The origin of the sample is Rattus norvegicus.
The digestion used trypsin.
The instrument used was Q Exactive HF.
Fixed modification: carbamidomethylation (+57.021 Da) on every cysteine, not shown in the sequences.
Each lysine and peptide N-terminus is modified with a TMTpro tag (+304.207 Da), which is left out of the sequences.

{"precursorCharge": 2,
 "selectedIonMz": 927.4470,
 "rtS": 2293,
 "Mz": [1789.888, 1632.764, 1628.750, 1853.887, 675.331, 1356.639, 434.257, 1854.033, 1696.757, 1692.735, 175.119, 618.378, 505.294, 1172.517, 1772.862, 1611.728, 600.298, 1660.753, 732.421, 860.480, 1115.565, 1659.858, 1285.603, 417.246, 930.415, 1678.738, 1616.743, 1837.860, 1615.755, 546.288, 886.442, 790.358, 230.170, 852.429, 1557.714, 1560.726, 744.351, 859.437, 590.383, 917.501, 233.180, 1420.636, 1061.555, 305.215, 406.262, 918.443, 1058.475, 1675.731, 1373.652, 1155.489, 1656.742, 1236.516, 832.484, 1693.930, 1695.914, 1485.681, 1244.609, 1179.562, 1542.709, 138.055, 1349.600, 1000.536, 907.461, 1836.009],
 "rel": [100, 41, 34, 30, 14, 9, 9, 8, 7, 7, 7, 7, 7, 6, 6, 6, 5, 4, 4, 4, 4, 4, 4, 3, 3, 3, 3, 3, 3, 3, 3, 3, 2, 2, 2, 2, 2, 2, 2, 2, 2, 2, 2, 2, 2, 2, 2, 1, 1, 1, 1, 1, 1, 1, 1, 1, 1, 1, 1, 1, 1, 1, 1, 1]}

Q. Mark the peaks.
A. y1 +R 175.119, y3 +LE 417.246, y4 +E 546.288, y5 +E 675.331, y6 +D 790.358, y10 1236.516, y11 +I 1349.600, y12 +A 1420.636, b1 +E 434.257, b2 +A 505.294, b3 +I 618.378, b4 +N 732.421, b5 +Q 860.480, b6 +G 917.501, b8 +M[Oxidation]D 1179.562, y8-CH4SO 930.415, y9-CH4SO 1058.475, y10-CH4SO 1172.517, y11-CH4SO 1285.603, y12-CH4SO 1356.639, b7-CH4SO 1000.536, b8-CH4SO 1115.565, b9-CH4SO 1244.609, b10-CH4SO 1373.652, a1 406.262, a3 590.383, a5 832.484, prec-H2O++ 918.443, prec 1853.887, cleaved tag 305.215

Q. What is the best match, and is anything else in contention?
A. EAINQGM[Oxidation]DEELER
Probability: 99%
Competing matches: none

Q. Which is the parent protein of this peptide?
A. Pyruvate dehydrogenase E1 component subunit beta, mitochondrial (Pdhb, P49432), residues 37 to 49.

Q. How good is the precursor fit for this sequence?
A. That is an error of -0.2 ppm, since the calculated m/z is 927.4472.

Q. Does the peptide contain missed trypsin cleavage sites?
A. The peptide contains none.